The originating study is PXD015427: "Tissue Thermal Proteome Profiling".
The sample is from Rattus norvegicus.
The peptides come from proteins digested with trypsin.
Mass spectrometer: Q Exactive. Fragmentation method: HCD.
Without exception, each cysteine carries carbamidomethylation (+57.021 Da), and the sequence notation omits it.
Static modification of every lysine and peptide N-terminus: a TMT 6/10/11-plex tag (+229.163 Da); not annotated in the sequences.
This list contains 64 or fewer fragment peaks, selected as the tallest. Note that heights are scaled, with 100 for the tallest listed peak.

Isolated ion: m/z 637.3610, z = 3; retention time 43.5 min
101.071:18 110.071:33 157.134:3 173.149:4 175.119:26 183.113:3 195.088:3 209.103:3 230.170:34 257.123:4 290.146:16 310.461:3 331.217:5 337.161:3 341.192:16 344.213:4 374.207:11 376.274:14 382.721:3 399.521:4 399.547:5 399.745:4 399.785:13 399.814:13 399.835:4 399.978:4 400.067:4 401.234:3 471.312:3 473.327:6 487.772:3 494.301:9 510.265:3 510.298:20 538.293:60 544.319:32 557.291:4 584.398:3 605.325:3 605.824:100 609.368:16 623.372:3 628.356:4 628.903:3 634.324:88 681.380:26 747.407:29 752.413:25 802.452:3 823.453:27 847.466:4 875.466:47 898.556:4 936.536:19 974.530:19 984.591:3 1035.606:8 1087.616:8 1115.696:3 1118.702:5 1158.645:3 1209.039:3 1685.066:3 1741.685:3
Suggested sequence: TSTDLQVLAAHGAQIR - almost certain
Formula: C79[13C]4H141N24[15N]O26
Error: +1.4 ppm
Measured neutral mass: 1909.061 Da
Residues whose order the peaks leave open: S2-D4, G12-I15
Assigned peaks: 175.119: y1, 544.319: y5, 681.380: y6, 341.192: y6(2+), 752.413: y7, 823.453: y8, 936.536: y9, 1035.606: y10, 331.217: b1, 634.324: b4, 747.407: b5, 875.466: b6, 974.530: b7, 1087.616: b8, 1158.645: b9, 847.466: a6, 195.088: internal HG, 209.103: internal AH, 257.123: internal GAQ, 337.161: internal AAHG, 101.071: imm Q, 110.071: imm H, 230.170: tag ion